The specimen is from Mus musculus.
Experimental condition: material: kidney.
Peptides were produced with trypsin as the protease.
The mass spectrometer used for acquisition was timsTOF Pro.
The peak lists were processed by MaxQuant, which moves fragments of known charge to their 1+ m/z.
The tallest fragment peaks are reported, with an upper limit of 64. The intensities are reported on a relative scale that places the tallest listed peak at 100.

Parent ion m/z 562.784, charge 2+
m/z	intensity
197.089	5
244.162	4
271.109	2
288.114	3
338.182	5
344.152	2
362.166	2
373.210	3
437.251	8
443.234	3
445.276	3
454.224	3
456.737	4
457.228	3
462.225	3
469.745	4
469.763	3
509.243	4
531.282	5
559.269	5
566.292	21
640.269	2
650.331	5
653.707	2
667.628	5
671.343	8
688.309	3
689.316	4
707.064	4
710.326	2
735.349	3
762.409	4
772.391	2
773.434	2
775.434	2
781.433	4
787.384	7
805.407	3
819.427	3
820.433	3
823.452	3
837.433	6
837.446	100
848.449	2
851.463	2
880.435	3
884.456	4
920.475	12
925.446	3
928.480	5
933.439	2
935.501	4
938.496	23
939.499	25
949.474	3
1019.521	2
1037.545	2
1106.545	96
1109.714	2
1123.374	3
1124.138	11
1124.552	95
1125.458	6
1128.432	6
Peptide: DATGK(hib)EVYR
Chance of being right: 0.90
Mods: hydroxyisobutyrylation on K5
Calculated mass: 1123.5510 Da
Backbone bonds with an ion: 5 of 8
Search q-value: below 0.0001
Protein match: Glycine dehydrogenase (decarboxylating), mitochondrial (Gldc, Q91W43)
Position in protein: 359-367
Measured neutral mass: 1123.553 Da
Explained peaks: y2 +YR 338.182, y3 +V 437.251, y4 +E 566.292, y6 +GK(hib) 837.446, y7 +T 938.496, y7++ 469.745, b3 +DAT 288.114, b5 +GK(hib) 559.269, b6 +E 688.309, b7 +V 787.384, y5-H2O 762.409, y6-H2O 819.427, y6-NH3 820.433, y7-H2O 920.475, precursor 1124.552, int TGK(hib) 373.210, y7 isotope 939.499